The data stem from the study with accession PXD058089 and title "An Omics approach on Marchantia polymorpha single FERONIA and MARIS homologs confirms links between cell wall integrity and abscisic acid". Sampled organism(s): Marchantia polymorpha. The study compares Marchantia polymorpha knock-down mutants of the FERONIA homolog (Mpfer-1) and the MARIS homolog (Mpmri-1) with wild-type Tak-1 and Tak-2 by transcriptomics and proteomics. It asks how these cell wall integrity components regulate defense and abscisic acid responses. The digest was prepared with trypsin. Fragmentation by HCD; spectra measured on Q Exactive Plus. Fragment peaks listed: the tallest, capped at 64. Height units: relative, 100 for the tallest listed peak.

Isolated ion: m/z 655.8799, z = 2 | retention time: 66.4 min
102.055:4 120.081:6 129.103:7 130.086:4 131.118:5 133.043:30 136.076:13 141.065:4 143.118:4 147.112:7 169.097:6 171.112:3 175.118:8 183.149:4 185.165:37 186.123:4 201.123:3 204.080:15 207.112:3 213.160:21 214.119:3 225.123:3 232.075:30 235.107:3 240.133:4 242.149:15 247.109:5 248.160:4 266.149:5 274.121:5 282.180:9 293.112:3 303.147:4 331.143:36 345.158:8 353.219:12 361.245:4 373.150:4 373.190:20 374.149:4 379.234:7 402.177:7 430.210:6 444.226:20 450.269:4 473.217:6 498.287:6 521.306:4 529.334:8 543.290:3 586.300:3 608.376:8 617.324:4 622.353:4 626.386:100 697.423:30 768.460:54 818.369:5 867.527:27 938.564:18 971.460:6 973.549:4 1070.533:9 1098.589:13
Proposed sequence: VIC[+57.0215]AVAAPPALTK - secure
PTMs: carbamidomethylation on C3
Molecular formula: C59H103N15O16S
Calculated monoisotopic mass: 1309.7428 Da
Backbone bonds with an ion: 10 of 12
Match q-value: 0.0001
Annotated peaks: [(147.112, "y1"), (248.160, "y2"), (361.245, "y3"), (529.334, "y5"), (626.386, "y6"), (697.423, "y7"), (768.460, "y8"), (867.527, "y9"), (938.564, "y10"), (1098.589, "y11"), (213.160, "b2"), (373.190, "b3"), (444.226, "b4"), (543.290, "b5"), (129.103, "y1-H2O"), (130.086, "y1-NH3"), (608.376, "y6-H2O"), (185.165, "a2"), (143.118, "internal-AV-CO"), (169.097, "internal-AP"), (171.112, "internal-AV"), (204.080, "internal-C[+57.0215]A-CO"), (232.075, "internal-C[+57.0215]A"), (240.133, "internal-AAP"), (242.149, "internal-AVA"), (266.149, "internal-APP"), (274.121, "internal-IC[+57.0215]"), (282.180, "internal-PAL"), (331.143, "internal-C[+57.0215]AV"), (345.158, "internal-IC[+57.0215]A"), (379.234, "internal-PPAL"), (402.177, "internal-C[+57.0215]AVA"), (133.043, "imm. C(cam)")]